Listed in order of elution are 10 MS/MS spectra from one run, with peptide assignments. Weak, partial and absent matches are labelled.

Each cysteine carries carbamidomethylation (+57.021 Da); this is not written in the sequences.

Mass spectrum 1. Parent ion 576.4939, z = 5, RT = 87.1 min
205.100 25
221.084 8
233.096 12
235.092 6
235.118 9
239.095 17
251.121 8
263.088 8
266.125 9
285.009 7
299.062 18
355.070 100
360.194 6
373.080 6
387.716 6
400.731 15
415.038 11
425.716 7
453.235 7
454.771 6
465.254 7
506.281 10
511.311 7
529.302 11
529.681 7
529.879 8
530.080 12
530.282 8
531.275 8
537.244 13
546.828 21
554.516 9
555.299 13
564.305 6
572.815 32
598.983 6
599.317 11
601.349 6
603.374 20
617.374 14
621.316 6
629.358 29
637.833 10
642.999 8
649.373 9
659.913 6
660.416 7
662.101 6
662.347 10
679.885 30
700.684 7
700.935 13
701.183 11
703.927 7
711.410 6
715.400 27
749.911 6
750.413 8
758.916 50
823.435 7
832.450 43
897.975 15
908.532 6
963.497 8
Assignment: MTPHEKQVMMFSATLSKEIRPVCR via the M+2 peak
Confidence: 0.90
Close rivals: MTPHEKQ(+0.98)VMMFSATLSKEIRPVCR via the M+1 peak (0.10)
Explained intensity: 46%; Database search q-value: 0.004; Organism: Mus musculus
Annotated peaks under the best match: y13(2+) = 758.92, y14(2+) = 832.45, y9(2+) = 572.82, y11(2+) = 679.89, y10(2+) = 629.36, y12(2+) = 715.40, a2 = 205.10, y6(2+) = 400.73, y15(2+) = 897.98, y14(3+) = 555.30, b2 = 233.10, y15(3+) M+1 = 599.32, y8(2+) = 529.30, y13(3+) = 506.28, int(PH) = 235.12, y4 = 531.28, y13-H2O(2+) M+1 = 750.41, int(MM) = 263.09, y16(2+) = 963.50, y7(2+) = 465.25, int(MM-CO) = 235.09, y13-H2O(2+) = 749.91, y15(3+) = 598.98, y9-NH3(2+) = 564.31

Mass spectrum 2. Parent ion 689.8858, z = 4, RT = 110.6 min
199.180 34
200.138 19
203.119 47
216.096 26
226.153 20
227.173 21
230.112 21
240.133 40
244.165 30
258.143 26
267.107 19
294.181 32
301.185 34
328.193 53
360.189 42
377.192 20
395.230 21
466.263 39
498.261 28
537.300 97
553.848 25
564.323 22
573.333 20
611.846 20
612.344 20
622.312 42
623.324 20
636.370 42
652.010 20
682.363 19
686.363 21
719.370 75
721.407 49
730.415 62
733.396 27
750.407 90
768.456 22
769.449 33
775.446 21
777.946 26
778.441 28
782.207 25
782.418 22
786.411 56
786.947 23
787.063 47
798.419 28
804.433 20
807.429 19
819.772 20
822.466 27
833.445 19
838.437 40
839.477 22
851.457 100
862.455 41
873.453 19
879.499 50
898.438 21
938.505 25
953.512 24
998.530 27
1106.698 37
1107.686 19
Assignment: EKHPEGKILIIGGSIANFTNVAATFK via the M+1 peak
Confidence: 0.98
Explained intensity: 48%; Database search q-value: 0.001; Organism: Mus musculus
Annotated peaks: y8 = 851.46, y5 = 537.30, y7 = 750.41, b14(2+) = 730.42, b17(2+) = 879.50, b14-H2O(2+) = 721.41, y6 = 636.37, y17(2+) = 862.46, b2-H2O = 240.13, y4 = 466.26, int(IL-CO) = 199.18, y2 = 294.18, b15-NH3(2+) = 778.44, y7-NH3 = 733.40, b16(2+) = 822.47, y9 = 998.53, b15-H2O(2+) = 777.95, b2 = 258.14, int(TN) = 216.10, b15(2+) = 786.95, b10-H2O(2+) = 564.32, int(IL) = 227.17, y3 = 395.23, b3-H2O = 377.19, b10(2+) = 573.33, y8-H2O = 833.45

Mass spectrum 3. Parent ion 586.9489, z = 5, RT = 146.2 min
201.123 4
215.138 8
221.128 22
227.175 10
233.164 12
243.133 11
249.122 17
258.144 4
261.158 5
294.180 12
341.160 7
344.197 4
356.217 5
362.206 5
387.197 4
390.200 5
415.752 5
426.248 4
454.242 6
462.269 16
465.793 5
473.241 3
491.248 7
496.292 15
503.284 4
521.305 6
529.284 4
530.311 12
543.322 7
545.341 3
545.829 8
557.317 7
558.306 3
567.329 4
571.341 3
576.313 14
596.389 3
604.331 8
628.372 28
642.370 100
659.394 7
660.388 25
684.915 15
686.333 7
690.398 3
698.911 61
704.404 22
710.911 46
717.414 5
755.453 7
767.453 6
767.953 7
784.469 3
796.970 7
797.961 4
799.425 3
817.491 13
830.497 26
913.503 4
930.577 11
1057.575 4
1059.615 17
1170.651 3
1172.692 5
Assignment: LIVNRPHPWGLLITFIELIKNPAFK via the M+1 peak
Confidence: 0.99
Explained intensity: 79%; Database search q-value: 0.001; Organism: Mus musculus
Annotated peaks: b11(2+) = 642.37, b12(2+) = 698.91, y12(2+) = 710.91, b7 = 830.50, y11(2+) = 660.39, int(TF-CO) = 221.13, y6 = 704.40, int(TF) = 249.12, y9 = 1059.62, y4 = 462.27, y5 = 576.31, y7 = 817.49, y2 = 294.18, y9(2+) = 530.31, int(FI-CO) = 233.16, y8 = 930.58, int(IE) = 243.13, b2 = 227.18, int(IT) = 215.14, b13(2+) = 755.45, y13(2+) M+1 = 767.95, int(TFIE) = 491.25, b9(2+) = 557.32, b14-H2O(2+) = 796.97, int(PWG) = 341.16, y13(2+) = 767.45, y9-H2O(2+) = 521.31, int(PWGL) = 454.24, y10 = 1172.69, y8(2+) = 465.79, int(FI) = 261.16, b7(2+) = 415.75, int(IEL) = 356.22, int(FIE) = 390.20, int(ITF) = 362.21, y6-NH3(2+) = 344.20, int(FIEL) = 503.28, int(PWGLL) = 567.33, b12-NH3(2+) = 690.40, b5 = 596.39, b10 = 1170.65

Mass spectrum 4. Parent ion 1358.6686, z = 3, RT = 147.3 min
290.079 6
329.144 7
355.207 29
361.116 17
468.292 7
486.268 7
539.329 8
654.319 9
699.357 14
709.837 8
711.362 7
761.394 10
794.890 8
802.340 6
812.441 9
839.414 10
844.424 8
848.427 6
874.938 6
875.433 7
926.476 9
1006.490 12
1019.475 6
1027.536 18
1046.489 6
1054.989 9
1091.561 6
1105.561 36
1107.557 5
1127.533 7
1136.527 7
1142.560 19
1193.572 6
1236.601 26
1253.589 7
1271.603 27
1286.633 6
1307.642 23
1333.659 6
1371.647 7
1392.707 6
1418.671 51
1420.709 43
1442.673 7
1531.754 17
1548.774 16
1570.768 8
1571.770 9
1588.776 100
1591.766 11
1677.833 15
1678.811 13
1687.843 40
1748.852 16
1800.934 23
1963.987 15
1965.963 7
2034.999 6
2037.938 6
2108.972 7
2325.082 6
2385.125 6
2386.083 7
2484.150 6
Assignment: TDLRFQSSAVMALQEACEAYLVGLFEDTNLCAIHAK via the M+2 peak
Confidence: 0.99
Explained intensity: 89%; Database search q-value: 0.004
Annotated peaks: y14 = 1588.78, y12 = 1418.67, b13 = 1420.71, y15 = 1687.84, b10 = 1105.56, y3 = 355.21, y11 = 1271.60, b11 = 1236.60, b12 = 1307.64, y16 = 1800.93, y10 = 1142.56, y9 = 1027.54, int(EAC) = 361.12, y13 = 1531.75, b14 = 1548.77, b16 = 1748.85, y17 = 1963.99, b15 = 1677.83, y6 = 699.36, b30-NH3(2+) = 1678.81, b9 = 1006.49, b15(2+) = 839.41, b6 = 761.39, b19(2+) = 1054.99, y14-NH3 = 1571.77, b12(2+) = 654.32, y7 = 812.44, y8 = 926.48, y5 = 539.33, y14(2+) = 794.89, y15(2+) = 844.42, y12(2+) = 709.84, y14-H2O = 1570.77, b19 = 2108.97, b20(2+) = 1136.53, y4 = 468.29, b16(2+) M+1 = 875.43, b4 = 486.27, y11-H2O = 1253.59, int(QEA) = 329.14, b21 = 2385.13, y18 = 2035.00, b19-NH3(2+) = 1046.49, b7 = 848.43, b16(2+) = 874.94, b18(2+) = 1019.48, int(CE) = 290.08, b22 = 2484.15, b18 = 2037.94

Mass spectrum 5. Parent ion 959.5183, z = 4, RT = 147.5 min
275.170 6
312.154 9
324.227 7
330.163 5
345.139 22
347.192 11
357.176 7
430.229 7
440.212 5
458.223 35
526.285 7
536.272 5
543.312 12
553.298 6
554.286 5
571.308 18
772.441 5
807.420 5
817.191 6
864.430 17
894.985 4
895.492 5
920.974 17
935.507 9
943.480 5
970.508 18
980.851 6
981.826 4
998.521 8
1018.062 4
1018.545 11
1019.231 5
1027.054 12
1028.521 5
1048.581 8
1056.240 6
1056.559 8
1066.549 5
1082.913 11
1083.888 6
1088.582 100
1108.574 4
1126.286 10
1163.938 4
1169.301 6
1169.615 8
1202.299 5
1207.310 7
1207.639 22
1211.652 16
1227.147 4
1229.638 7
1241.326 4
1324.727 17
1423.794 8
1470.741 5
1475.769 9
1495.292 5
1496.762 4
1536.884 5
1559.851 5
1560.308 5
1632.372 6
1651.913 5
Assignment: LTDQLPLIIVCDRFDFVHDLVLYLYRNNLQK via the M+1 peak
Confidence: 0.99
Explained intensity: 66%; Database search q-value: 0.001
Annotated peaks: y26(3+) = 1088.58, b4 = 458.22, y29(3+) M+1 = 1207.64, int(TDQ) = 345.14, b5 = 571.31, y10 = 1324.73, y9 = 1211.65, a5 = 543.31, y24(3+) = 1018.55, y27(3+) = 1126.29, b3-H2O = 312.15, y7 = 935.51, y8 = 1048.58, y11 = 1423.79, y29(3+) = 1207.31, int(LPL) = 324.23, int(DQL) = 357.18, a4 = 430.23, b5-H2O = 553.30, y23(3+) = 980.85, y26(2+) = 1632.37, y2 = 275.17, y25(3+) = 1056.24, y14(2+) M+1 = 895.49, y23(2+) = 1470.74, y17-H2O(2+) = 1066.55, b3 = 330.16, y12 = 1536.88, b4-H2O = 440.21, b5-NH3 = 554.29, y13 = 1651.91, y6 = 772.44, y16(2+) = 1018.06, y19(2+) = 1227.15, y14(2+) = 894.99

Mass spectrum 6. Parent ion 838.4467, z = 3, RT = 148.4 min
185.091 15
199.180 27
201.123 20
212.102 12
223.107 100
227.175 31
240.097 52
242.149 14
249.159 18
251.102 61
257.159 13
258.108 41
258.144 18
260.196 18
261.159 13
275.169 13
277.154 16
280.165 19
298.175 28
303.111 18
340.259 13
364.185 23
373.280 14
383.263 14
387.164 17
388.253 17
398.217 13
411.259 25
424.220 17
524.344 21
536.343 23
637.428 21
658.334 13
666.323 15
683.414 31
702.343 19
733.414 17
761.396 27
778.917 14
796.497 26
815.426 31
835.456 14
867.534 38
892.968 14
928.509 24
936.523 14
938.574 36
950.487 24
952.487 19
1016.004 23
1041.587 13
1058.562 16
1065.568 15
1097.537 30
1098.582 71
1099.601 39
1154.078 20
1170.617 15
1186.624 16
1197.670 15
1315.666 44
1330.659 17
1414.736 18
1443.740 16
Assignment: SYIFLHPSIQEVCAAIFYLLK via the M+1 peak
Confidence: 0.99
Explained intensity: 41%; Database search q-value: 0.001; Organism: Mus musculus
Annotated peaks: a2 = 223.11, b2 = 251.10, b11 = 1315.67, y7 = 867.53, y8 = 938.57, y5 = 683.41, int(PSI) = 298.18, b6 = 761.40, y6 = 796.50, b3 = 364.19, y4 = 536.34, int(PSI-H2O) = 280.17, int(CAA) = 303.11, y2 = 260.20, b12 = 1414.74, int(YIF) = 424.22, b9 = 1058.56, b10 = 1186.62, y10 = 1197.67, y3 = 373.28, b11(2+) = 658.33, int(FLH) = 398.22

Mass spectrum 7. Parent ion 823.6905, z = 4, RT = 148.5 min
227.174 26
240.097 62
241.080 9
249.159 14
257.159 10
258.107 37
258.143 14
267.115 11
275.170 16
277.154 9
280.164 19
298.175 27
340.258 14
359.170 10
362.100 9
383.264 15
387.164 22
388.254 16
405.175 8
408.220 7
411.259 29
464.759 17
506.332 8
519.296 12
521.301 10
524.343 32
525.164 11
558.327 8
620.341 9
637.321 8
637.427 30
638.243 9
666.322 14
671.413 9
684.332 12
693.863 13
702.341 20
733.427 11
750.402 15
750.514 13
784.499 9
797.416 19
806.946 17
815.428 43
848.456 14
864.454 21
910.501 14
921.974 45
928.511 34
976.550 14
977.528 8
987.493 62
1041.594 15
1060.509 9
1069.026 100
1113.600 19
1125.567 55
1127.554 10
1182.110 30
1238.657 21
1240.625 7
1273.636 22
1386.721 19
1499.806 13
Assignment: EQFPSLILLLYMDDILLCHKDLTMLQK via the M+1 peak
Confidence: 0.99
Explained intensity: 87%; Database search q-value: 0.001
Annotated peaks: y17(2+) = 1069.03, b2-H2O = 240.10, y16(2+) = 987.49, y18(2+) = 1125.57, y15(2+) = 921.97, b7 = 815.43, b2 = 258.11, b8 = 928.51, int(PSLIL) = 524.34, y19(2+) = 1182.11, int(PSLILL) = 637.43, int(PSLI) = 411.26, int(PSL) = 298.18, int(LI) = 227.17, y10 = 1273.64, b3-H2O = 387.16, y20(2+) = 1238.66, y14(2+) = 864.45, b6 = 702.34, y11 = 1386.72, int(PSL-H2O) = 280.16, b7-H2O = 797.42, y9 = 1113.60, y13(2+) = 806.95, y3 = 388.25, y2 = 275.17, y12(2+) = 750.40, b9 = 1041.59, int(LIL) = 340.26, int(LY-CO) = 249.16, y7 = 848.46, b8-H2O = 910.50, y8 = 976.55, y2-NH3 = 258.14, y12 = 1499.81, y11(2+) = 693.86, b6-H2O = 684.33, y4 = 519.30, y6 = 733.43, int(YMDD) = 525.16, y2-H2O = 257.16, y5 = 620.34, int(MDD) = 362.10, int(LY) = 277.15, y17-NH3(2+) = 1060.51, b2-NH3 = 241.08, y10(2+) = 637.32, b3 = 405.18

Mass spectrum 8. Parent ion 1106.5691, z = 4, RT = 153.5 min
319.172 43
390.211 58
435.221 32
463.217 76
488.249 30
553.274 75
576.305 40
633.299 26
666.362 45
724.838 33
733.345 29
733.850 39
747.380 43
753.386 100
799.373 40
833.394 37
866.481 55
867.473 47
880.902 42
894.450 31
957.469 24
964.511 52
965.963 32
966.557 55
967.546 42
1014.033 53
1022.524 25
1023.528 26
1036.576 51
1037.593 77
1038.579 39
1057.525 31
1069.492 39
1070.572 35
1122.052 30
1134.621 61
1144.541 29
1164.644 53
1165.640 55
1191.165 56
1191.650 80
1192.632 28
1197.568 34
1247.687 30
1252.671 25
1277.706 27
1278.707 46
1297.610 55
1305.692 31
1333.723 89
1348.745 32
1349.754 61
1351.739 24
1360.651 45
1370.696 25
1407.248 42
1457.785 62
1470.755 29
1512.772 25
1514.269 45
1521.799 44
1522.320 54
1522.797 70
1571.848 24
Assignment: ALDYLSTCIDQVQTFGDILQLVIVELIYKVCHANPSER via the M+2 peak
Confidence: 0.75
Close rivals: ALDYLSTCIDQVQ(+0.98)TFGDILQLVIVELIYKVCHANPSER via the M+1 peak (0.05); ALDYLSTCIDQ(+0.98)VQTFGDILQLVIVELIYKVCHANPSER via the M+1 peak (0.05)
Organism: Mus musculus
Annotated peaks under the best match: y23(2+) = 1333.72, b4 = 463.22, y25(2+) = 1457.79, y19(2+) = 1134.62, y20(2+) = 1191.17, y17(2+) = 1014.03, y16(2+) = 964.51, y11 = 1360.65, y26(2+) = 1521.80, y24(2+) = 1407.25, b5 = 576.31, y9 = 1069.49, y18(2+) = 1070.57, y10 = 1197.57, y21(2+) = 1247.69, y4 = 488.25

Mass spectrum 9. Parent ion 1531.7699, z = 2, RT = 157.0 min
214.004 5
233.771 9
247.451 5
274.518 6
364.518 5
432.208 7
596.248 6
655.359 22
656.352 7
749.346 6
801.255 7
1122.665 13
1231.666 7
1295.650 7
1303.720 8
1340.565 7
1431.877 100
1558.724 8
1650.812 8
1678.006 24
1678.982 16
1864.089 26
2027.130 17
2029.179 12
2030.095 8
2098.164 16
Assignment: NN(+0.98)SCQSSWAYWFVPIVGAILIGFLYR
Confidence: 0.30
Close rivals: NNSCQSSWAYWFVPIVGAILIGFLYR via the M+1 peak (0.25); N(+0.98)NSCQSSWAYWFVPIVGAILIGFLYR (0.25); NNSCQ(+0.98)SSWAYWFVPIVGAILIGFLYR (0.05)
Organism: Mus musculus
Annotated peaks under the best match: y13 = 1431.88, y16 = 1864.09, y15 = 1678.01, y5 = 655.36, y17 = 2027.13, y18 = 2098.16, y10 = 1122.67

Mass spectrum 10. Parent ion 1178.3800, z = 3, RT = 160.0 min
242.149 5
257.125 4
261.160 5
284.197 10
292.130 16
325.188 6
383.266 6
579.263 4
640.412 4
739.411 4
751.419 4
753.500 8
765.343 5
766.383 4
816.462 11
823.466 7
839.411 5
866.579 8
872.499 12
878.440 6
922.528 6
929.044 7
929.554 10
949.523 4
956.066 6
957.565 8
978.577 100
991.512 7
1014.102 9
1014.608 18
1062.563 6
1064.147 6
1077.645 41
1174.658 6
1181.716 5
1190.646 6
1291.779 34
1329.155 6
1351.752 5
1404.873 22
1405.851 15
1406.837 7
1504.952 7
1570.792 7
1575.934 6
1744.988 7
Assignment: YQSTGDILILTVRLAVIVAVILTVPVLFFTVR via the M+3 peak
Confidence: 0.90
Explained intensity: 61%; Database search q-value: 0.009; Organism: Mus musculus
Annotated peaks: y8 = 978.58, y9 = 1077.65, y11 = 1291.78, y12 = 1404.87, b19(2+) M+1 = 1014.61, b2 = 292.13, b16(2+) = 872.50, int(LAV) = 284.20, b17(2+) M+1 = 929.55, b19(2+) = 1014.10, b9 = 991.51, b17(2+) = 929.04, int(AVIV) = 383.27, b7 = 765.34, int(LF) = 261.16

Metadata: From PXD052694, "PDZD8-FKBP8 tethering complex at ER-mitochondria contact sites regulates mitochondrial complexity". Sample origin: Mus musculus. For digestion, trypsin was used. The data come from Q Exactive.